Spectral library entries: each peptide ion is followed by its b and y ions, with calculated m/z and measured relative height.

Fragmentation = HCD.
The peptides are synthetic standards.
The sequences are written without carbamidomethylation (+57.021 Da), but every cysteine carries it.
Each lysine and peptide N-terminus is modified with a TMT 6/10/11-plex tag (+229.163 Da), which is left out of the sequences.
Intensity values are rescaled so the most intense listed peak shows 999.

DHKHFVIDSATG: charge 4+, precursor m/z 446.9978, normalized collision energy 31
177.0870	370	y2
241.6317	20	b2(2+)
326.1958	400	b4(3+)
345.1971	170	b1
375.2186	849	b5(3+)
408.2414	999	b6(3+)
420.2606	340	b3(2+)
445.9361	300	b7(3+)
482.2561	30	b2
484.2784	939	b8(3+)
488.7901	659	b4(2+)
513.2891	370	b9(3+)
536.9681	70	b10(3+)
562.3243	280	b5(2+)
611.8585	300	b6(2+)
668.4005	80	b7(2+)
725.9140	120	b8(2+)
769.4300	60	b9(2+)

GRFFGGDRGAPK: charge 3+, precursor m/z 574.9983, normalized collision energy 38
237.1679	160	y2(2+)
287.1917	40	b1
376.2757	350	y1
379.2477	999	y5(2+)
443.2928	90	b2
473.3285	659	y2
483.7534	380	b7(2+)
493.7827	40	y8(2+)
544.3656	90	y3
561.8040	260	b8(2+)
567.3169	80	y9(2+)
590.3146	70	b9(2+)
601.3871	470	y4
625.8333	50	b10(2+)
640.8511	270	y10(2+)
674.3596	40	b11(2+)
757.4882	60	y5
966.4995	290	b7

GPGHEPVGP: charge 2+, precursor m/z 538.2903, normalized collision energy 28
116.0706	50	y1
173.0921	150	y2
272.1605	40	y3
289.6660	60	b4(2+)
354.1873	589	b5(2+)
369.2133	629	y4
402.7137	609	b6(2+)
452.2479	999	b7(2+)
480.7587	669	b8(2+)
498.2558	60	y5
578.3248	230	b4
707.3674	939	b5
903.4886	60	b7

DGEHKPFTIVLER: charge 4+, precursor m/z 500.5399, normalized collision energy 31
175.1190	80	y1
304.1616	30	y2
334.6637	230	b4(2+)
342.5309	270	b5(3+)
345.1971	20	b1
374.8818	30	b6(3+)
417.2456	140	y3
423.9046	70	b7(3+)
457.5871	80	b8(3+)
487.7871	130	y8(2+)
495.2818	40	b9(3+)
513.2927	999	b5(2+)
516.3140	270	y4
528.3046	50	b10(3+)
531.2612	260	b3
629.3981	150	y5
635.3532	40	b7(2+)
666.4161	90	y9(2+)
668.3201	50	b4
685.8771	50	b8(2+)
730.4457	300	y6
742.4191	30	b9(2+)
877.5142	100	y7
974.5670	170	y8

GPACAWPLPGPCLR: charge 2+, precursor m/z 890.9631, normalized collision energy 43
175.1190	549	y1
287.1917	729	b1
288.2030	150	y2
384.2444	120	b2
448.2337	20	y3
455.2816	350	b3
545.2864	150	y4
602.3079	100	y5
615.3122	999	b4
686.3493	929	b5
699.3607	649	y6
812.4447	80	y7
872.4286	450	b6
909.4975	549	y8
969.4814	50	b7
1082.5654	40	b8
1095.5768	120	y9
1166.6139	90	y10
1326.6445	60	y11
1494.7345	50	y13